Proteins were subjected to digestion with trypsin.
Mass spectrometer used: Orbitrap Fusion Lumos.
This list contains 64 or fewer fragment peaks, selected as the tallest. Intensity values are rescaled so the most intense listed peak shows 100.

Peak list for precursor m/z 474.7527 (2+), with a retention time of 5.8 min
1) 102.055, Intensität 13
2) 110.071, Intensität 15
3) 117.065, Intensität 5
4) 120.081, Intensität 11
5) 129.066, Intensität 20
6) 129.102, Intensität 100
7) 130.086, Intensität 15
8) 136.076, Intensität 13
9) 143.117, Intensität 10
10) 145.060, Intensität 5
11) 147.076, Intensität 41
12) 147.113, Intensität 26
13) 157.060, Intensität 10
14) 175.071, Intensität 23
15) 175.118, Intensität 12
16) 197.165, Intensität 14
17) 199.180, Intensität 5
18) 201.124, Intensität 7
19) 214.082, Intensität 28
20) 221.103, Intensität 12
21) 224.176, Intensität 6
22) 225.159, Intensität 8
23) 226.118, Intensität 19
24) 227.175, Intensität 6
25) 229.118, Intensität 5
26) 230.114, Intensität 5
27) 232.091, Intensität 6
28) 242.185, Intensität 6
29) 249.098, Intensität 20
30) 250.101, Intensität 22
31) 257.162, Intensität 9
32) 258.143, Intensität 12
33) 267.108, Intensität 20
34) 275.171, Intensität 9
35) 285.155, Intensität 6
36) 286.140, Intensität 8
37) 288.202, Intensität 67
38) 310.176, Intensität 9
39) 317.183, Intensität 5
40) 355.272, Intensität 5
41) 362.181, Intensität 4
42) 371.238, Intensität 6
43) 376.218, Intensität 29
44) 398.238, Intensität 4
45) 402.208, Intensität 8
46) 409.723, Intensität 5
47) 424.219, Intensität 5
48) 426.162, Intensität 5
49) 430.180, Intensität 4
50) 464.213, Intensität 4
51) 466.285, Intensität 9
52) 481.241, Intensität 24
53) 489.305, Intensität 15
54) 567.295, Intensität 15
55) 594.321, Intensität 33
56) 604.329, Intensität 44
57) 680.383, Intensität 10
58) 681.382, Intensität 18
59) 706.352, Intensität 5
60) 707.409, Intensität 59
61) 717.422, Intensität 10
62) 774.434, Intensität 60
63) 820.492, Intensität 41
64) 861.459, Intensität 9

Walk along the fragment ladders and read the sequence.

Precursor neutral mass is 947.491 Da (m/z 474.7527, charge state 2+).

y series read C-terminus first; origin at water plus a proton (19.018):
y1 147.113: +128.095 = K
y2 275.171: +128.058 = Q
y3 376.218: +101.047 = T
y4 489.305: +113.087 = L/I
y5 604.329: +115.024 = D
y7 774.434: +170.105 = maybe A + V, or G + L/I; order not shown
y8 861.459: +87.025 = S
From the last y ion up to MH+: 87.04 = S

With a proton (1.007) as the starting point, the b ladder from the N-terminus reads:
b2 175.071: +174.064 = a gap consistent with S + S
b3 232.091: +57.020 = G

Between the cleavages of b 232.091 and y 604.329, by the precursor mass: 113.09 = L/I

Spectrum assigned to SSGLDITQK (calc. 947.492 Da). The ladders do not distinguish L from I.

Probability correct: 99%
Peak labels: 129.10: y1-H2O, 774.43: y7, 604.33: y5, 147.08: a2, 376.22: y3, 214.08: b3-H2O, 147.11: y1, 175.07: b2, 489.31: y4, 130.09: y1-NH3, 258.14: y2-NH3, 157.06: b2-H2O, 257.16: y2-H2O, 275.17: y2, 861.46: y8, 286.14: int GLD, 232.09: b3